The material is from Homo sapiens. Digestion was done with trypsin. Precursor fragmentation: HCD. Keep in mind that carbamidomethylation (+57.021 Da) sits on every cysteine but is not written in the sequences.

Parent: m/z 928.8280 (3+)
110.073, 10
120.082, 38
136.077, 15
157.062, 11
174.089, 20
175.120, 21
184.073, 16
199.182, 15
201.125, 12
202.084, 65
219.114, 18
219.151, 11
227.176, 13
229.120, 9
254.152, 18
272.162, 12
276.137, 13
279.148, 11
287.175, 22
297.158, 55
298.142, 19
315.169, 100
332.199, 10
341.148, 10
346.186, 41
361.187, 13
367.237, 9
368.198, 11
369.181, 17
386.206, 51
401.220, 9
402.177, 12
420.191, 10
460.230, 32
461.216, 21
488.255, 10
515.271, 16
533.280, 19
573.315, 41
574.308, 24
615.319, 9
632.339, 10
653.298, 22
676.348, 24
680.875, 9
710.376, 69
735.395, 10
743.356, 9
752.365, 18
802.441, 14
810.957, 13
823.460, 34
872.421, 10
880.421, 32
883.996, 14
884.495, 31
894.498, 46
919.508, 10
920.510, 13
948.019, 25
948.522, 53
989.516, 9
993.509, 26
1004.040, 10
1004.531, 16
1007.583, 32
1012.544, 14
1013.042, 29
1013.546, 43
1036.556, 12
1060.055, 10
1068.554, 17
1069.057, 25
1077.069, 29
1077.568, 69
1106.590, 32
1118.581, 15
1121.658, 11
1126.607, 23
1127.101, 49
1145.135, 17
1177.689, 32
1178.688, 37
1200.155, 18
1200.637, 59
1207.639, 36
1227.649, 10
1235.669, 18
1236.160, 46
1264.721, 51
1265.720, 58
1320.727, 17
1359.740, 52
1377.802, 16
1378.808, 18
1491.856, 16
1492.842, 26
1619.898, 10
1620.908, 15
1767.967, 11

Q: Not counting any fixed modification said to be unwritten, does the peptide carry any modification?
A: No reportable modification.

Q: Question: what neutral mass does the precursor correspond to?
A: Mass (neutral) 2783.462 Da, computed as (m/z − 1.00728) × 3.

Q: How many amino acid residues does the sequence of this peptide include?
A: 26 amino acid residues.

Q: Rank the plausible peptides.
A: NSIAFVEEGAFQNLSGLLALHLNGNR
How sure: confident

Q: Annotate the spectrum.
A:
- 110.073: imm H
- 120.082: imm F
- 174.089: a2
- 175.120: y1
- 184.073: b2-H2O
- 199.182: internal-LL-CO
- 201.125: internal-SI
- 202.084: b2
- 219.114: internal-AF
- 227.176: internal-LL
- 229.120: internal-VE
- 254.152: internal-SIA-H2O
- 272.162: internal-SIA
- 276.137: internal-FQ
- 287.175: a3
- 297.158: b3-H2O
- 298.142: b3-NH3
- 315.169: b3
- 332.199: internal-IAF
- 346.186: y3
- 368.198: b4-H2O
- 369.181: b4-NH3
- 386.206: b4
- 460.230: y4
- 461.216: internal-AFQN
- 533.280: b5
- 573.315: y5
- 615.319: b6-NH3
- 632.339: b6
- 710.376: y6
- 823.460: y7
- 872.421: b8-H2O
- 883.996: y16++
- 894.498: y8
- 919.508: y17++
- 948.019: y18++
- 948.522: y18++ isotope
- 1004.040: y19-NH3++
- 1007.583: y9
- 1012.544: y19++
- 1013.042: y19++ isotope
- 1013.546: y19++ 2nd isotope
- 1068.554: y20-NH3++
- 1069.057: y20-NH3++ isotope
- 1077.069: y20++
- 1077.568: y20++ isotope
- 1106.590: b21++
- 1126.607: y21++
- 1127.101: y21++ isotope
- 1177.689: y11
- 1178.688: y11 isotope
- 1264.721: y12
- 1265.720: y12 isotope
- 1377.802: y13
- 1378.808: y13 isotope
- 1491.856: y14
- 1619.898: y15
- 1620.908: y15 isotope

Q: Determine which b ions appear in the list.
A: b2, b3, b4, b5, b6 and b21.

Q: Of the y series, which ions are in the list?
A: y1, y3, y4, y5, y6, y7, y8, y9, y11, y12, y13, y14, y15, y16, y17, y18, y19, y20 and y21.